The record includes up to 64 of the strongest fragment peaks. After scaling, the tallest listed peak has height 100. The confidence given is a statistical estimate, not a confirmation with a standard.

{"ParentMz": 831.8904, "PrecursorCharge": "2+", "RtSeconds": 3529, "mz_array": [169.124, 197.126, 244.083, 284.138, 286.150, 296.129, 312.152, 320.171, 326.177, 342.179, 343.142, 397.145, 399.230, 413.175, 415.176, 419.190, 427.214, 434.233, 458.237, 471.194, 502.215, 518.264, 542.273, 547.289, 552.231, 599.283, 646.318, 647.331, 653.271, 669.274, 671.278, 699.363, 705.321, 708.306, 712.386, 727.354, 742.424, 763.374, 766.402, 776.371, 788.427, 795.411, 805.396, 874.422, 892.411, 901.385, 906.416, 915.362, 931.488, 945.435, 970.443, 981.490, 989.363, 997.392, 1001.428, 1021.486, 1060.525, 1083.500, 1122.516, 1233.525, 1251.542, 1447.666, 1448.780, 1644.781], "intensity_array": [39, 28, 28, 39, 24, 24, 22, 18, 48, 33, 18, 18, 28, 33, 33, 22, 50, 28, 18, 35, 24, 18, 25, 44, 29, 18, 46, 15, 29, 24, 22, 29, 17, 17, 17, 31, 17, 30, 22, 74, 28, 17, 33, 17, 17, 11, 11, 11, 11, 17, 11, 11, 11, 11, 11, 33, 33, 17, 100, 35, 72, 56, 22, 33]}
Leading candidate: NTPVETEETDIDTAK - 99%
Elemental formula: C68H111N17O31
Theoretical neutral mass: 1661.7632 Da
Backbone bonds with an ion: 8 of 14
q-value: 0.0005
Residues whose order the peaks leave open: N1-T2, P3-V4, D10-I11, D12-K15
Marked peaks: 296.129 -> b3-17 | 427.214 -> internal TPVE | 434.233 -> y4 | 763.374 -> y7 | 874.422 -> y8-18 | 892.411 -> y8 | 1001.428 -> b9 | 1021.486 -> y9 | 1122.516 -> y10 | 1233.525 -> y11-18 | 1251.542 -> y11 | 1447.666 -> y13

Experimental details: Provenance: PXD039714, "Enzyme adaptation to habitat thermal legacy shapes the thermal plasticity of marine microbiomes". Native proteomes of marine sediment microbial communities from sites along a latitudinal temperature gradient were analysed by shotgun proteomics. The study asks whether enzyme thermal adaptation to habitat temperature (mean annual temperature and variability) explains microbiome thermal plasticity. The sample: organism: marine sediment microbial community; material: marine sediment proteome. Protease: trypsin. The spectra were recorded on TripleTOF 5600.